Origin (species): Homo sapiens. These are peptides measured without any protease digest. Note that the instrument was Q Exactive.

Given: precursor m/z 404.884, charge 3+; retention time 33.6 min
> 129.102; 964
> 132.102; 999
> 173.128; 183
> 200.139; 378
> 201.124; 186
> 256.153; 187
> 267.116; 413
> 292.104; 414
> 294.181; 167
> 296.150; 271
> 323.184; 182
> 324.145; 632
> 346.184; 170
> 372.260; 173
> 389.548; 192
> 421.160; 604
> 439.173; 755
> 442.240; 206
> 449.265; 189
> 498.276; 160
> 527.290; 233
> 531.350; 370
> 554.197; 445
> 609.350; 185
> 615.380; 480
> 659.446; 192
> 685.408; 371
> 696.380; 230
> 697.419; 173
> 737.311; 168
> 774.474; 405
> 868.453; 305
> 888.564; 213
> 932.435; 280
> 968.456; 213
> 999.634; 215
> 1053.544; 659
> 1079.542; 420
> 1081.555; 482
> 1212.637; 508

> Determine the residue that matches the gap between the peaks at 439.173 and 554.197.
Subtraction gives 115.024, which matches the residue mass of aspartate (D) (115.027).

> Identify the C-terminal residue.
Residue: leucine or isoleucine (L/I).

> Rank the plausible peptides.
HWDDKAKSLL (99%)

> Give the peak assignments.
132.102 y1; 296.150 a2; 324.145 b2; 421.160 b3-H2O; 439.173 b3; 531.350 y5; 554.197 b4; 659.446 y6; 774.474 y7; 968.456 b8; 1212.637 p

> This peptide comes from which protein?
Lysine-specific demethylase 5B (KDM5B, Q9UGL1), residues 970 to 979.

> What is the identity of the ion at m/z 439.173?
Peak m/z 439.173 -> b3: the first 3 residues (HWD), charge 1+.